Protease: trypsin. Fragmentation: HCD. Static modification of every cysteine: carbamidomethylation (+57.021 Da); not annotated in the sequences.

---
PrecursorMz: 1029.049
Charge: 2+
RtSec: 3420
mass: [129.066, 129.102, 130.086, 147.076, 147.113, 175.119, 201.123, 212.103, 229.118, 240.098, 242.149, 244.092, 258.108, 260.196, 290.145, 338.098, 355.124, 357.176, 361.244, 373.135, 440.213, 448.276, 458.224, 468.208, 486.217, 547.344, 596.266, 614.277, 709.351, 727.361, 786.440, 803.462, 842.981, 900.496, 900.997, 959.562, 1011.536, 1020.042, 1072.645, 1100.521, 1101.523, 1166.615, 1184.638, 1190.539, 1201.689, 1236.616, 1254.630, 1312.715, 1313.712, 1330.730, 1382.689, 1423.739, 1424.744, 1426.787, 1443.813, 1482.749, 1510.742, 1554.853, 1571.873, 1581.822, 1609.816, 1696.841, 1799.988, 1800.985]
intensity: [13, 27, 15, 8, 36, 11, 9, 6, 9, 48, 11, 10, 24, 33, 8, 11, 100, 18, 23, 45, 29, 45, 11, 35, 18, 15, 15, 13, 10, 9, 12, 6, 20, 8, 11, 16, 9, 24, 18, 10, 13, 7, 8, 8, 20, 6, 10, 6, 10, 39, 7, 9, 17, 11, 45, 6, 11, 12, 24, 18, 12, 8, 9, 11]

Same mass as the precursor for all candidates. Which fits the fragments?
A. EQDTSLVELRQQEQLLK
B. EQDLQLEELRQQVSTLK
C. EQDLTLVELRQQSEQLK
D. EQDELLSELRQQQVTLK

Selected: B, EQDLQLEELRQQVSTLK. b and y ion matches: 7 for A, 26 for B, 10 for C and 9 for D.

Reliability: 0.99
Peak assignments:
- 129.10: y1-H2O
- 130.09: y1-NH3
- 147.11: y1
- 201.12: internal-DL-CO
- 229.12: internal-DL
- 240.10: b2-H2O
- 242.15: internal-LQ
- 244.09: internal-QD
- 258.11: b2
- 260.20: y2
- 355.12: b3-H2O
- 357.18: internal-QDL
- 361.24: y3
- 373.14: b3
- 448.28: y4
- 458.22: a4
- 468.21: b4-H2O
- 486.22: b4
- 547.34: y5
- 596.27: b5-H2O
- 614.28: b5
- 709.35: b6-H2O
- 727.36: b6
- 786.44: y13^2+
- 803.46: y7
- 842.98: y14^2+
- 900.50: y15^2+
- 901.00: y15^2+ M+1
- 959.56: y8
- 1020.04: p-H2O^2+
- 1072.65: y9
- 1201.69: y10
- 1236.62: b10-H2O
- 1254.63: b10
- 1312.72: y11-H2O
- 1313.71: y11-NH3
- 1330.73: y11
- 1382.69: b11
- 1426.79: y12-NH3
- 1443.81: y12
- 1482.75: a12
- 1510.74: b12
- 1554.85: y13-NH3
- 1571.87: y13
- 1581.82: a13
- 1609.82: b13
- 1696.84: b14
- 1799.99: y15
- 1800.99: y15 M+1